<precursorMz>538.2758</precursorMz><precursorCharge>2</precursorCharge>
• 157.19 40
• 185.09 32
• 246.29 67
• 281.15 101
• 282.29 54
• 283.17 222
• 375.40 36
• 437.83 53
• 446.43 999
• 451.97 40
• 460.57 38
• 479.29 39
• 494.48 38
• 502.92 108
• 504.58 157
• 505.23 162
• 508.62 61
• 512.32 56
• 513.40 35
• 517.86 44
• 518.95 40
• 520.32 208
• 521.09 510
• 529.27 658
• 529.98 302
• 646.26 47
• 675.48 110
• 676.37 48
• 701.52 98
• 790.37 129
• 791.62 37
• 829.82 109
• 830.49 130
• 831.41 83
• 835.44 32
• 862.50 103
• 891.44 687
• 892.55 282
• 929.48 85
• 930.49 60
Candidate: AITDYHEVK
Conf.: 99%
Modified residues: none
Precursor mass error: +2.3 ppm
Bonds covered: 8 of 8
Order taken from the database: none
Ions assigned: y2 = 246.29 | y3 = 375.40 | y4 = 512.32 | y5 = 675.48 | y6 = 790.37 | y7 = 891.44 | y7++ = 446.43 | y8++ = 502.92 | b2 = 185.09 | b6 = 701.52 | b7 = 830.49 | b8 = 929.48 | a2 = 157.19 | prec-H2O++ = 529.27 | y5 isotope = 676.37 | b7 isotope = 831.41 | y7 isotope = 892.55 | b8 isotope = 930.49

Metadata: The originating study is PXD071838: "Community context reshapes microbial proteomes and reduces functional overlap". Protease used: trypsin. The method of fragmentation was CID. Fragment m/z values are accurate only to about 0.5.